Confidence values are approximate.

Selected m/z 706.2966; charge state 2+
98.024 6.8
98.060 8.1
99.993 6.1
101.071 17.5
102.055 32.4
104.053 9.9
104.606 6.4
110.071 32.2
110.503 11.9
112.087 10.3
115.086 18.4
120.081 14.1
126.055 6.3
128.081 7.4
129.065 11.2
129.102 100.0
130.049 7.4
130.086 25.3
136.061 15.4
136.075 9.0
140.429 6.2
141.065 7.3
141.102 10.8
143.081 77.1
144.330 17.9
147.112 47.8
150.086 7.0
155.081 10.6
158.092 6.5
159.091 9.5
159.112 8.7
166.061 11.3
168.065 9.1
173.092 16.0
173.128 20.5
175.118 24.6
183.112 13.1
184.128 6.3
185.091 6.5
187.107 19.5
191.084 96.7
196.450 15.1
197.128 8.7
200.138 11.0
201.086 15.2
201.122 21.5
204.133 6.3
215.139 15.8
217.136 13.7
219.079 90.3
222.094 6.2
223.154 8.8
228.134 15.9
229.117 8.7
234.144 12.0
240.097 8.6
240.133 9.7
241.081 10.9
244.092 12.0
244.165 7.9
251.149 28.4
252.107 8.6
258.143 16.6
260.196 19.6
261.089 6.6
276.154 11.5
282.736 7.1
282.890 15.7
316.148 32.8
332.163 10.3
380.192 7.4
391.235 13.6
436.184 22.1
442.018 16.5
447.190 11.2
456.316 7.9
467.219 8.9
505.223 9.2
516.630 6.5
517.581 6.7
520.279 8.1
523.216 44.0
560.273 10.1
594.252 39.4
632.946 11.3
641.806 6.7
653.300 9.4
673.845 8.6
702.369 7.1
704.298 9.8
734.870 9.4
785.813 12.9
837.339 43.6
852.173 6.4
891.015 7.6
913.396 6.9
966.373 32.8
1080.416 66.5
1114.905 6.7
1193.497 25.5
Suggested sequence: SMLNEDQASC[+57.0215]EK (confidence 99%)
Modifications: carbamidomethylation on C10 | Formula: C54H90N16O24S2 | Monoisotopic mass: 1410.5755 Da | Precursor mass error: +2.2 ppm | Explained intensity: 43% | Bond coverage: 9 of 11 | Protein: Protein phosphatase, Mg2+/Mn2+ dependent, 1J (ppm1j, A0A671YT47) | Location: 94-105 | Protein's organism: Sparus aurata | Precursor neutral mass: 1410.579 Da
Fragment ions:
101.071  imm(Q)
102.055  imm(E)
104.053  imm(M)
129.102  y1-18
130.086  y1-17
147.112  y1
191.084  a2
219.079  b2
258.143  y2-18
276.154  y2
332.163  b3
436.184  y3
523.216  y4
594.252  y5
704.298  y6-18
837.339  y7
966.373  y8
1080.416  y9
1193.497  y10

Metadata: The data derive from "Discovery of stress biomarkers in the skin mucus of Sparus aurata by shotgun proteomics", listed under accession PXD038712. The sample is from Sparus aurata. Experimental condition: material: skin mucus; treatment: hypoxia. Proteolysis was carried out with trypsin. Instrument used: Q Exactive.